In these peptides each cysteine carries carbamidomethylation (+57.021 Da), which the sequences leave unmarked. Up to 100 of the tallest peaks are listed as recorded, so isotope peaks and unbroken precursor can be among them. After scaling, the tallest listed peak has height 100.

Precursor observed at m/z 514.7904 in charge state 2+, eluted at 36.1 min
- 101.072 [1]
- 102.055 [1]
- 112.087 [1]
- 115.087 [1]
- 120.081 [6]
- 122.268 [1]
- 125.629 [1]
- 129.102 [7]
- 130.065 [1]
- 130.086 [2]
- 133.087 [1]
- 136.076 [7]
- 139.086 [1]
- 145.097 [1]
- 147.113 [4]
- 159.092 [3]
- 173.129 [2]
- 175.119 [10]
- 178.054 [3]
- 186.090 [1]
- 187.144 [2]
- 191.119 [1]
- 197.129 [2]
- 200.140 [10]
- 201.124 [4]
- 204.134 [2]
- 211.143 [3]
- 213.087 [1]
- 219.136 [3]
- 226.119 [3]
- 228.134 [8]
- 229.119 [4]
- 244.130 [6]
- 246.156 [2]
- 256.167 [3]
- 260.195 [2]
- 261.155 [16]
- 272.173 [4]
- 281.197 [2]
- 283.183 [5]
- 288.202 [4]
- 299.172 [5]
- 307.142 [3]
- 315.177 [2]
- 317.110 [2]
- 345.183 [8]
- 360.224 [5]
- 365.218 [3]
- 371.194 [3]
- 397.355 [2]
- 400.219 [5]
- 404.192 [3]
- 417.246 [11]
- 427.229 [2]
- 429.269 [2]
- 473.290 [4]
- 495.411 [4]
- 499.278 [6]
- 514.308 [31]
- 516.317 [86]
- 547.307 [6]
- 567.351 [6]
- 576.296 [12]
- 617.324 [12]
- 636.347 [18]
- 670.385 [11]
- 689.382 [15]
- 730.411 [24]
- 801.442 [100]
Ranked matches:
#1 NLALAELER [99%]
Formula: C44H77N13O15; Monoisotopic mass: 1027.5662 Da; Precursor error: +0.0 ppm; Cleavages seen: 5 of 8; Species: Chlamydomonas reinhardtii; Neutral mass: 1027.566 Da; Residues the ladder does not order: N1-L2, A5-E6, L7-E8
Peak assignments:
102.06	immonium E
112.09	immonium R-NH3
175.12	y_1
200.14	a_2
228.13	b_2
256.17	internal-ALA
299.17	b_3
400.22	y_3-NH3
417.25	y_3
617.32	y_5
730.41	y_6
801.44	y_7

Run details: Species sampled: Chlamydomonas reinhardtii. Sample conditions: material: cells, membrane-enriched pellet; treatment: control (UV-B blocked); time: 16 h; medium: High Salt Medium. The protease here was trypsin. Mass spectrometer used: Q Exactive HF.